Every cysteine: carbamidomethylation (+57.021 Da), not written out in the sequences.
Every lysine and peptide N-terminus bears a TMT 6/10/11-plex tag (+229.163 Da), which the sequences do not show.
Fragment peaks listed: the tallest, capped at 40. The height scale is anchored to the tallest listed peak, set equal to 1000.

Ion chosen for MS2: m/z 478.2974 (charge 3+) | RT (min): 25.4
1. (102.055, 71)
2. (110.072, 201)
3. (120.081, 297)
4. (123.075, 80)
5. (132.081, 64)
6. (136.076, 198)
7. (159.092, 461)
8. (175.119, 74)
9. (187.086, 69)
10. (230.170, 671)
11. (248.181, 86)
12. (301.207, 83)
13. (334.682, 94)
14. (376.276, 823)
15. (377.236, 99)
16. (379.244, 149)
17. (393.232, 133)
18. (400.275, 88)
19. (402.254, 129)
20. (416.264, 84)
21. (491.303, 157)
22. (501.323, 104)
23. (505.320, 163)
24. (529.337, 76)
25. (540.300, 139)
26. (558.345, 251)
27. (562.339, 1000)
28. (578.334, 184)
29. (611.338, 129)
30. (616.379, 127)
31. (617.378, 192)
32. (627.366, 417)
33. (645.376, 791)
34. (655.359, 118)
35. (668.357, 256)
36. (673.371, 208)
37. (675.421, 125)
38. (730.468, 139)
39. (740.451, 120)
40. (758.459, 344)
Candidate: ATVGSLLGEK [firm]
PTMs: only the fixed ones
Calculated mass: 1431.8703 Da
Precursor mass error: +0.1 ppm
Explained intensity: 60%
Bond coverage: 9 of 9
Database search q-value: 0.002
Protein: HEAT repeat-containing protein 5B (HEATR5B, E1C8J1)
Annotation:
| m/z | ion |
|---|---|
| 102.055 | immonium E |
| 230.170 | intact tag |
| 301.207 | b1+ |
| 376.276 | y1+ |
| 402.254 | b2+ |
| 501.323 | b3+ |
| 505.320 | y2+ |
| 558.345 | b4+ |
| 562.339 | y3+ |
| 617.378 | a5+ |
| 627.366 | b5-H2O+ |
| 645.376 | b5+ |
| 675.421 | y4+ |
| 730.468 | a6+ |
| 740.451 | b6-H2O+ |
| 758.459 | b6+ |

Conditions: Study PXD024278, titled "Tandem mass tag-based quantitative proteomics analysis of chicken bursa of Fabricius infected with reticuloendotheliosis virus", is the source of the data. Taxonomy: Gallus gallus. The sample: strain: specific-pathogen-free chicken; material: bursa of Fabricius; fraction: 8. Protein cleavage by trypsin. Instrument: Q Exactive Plus, HCD.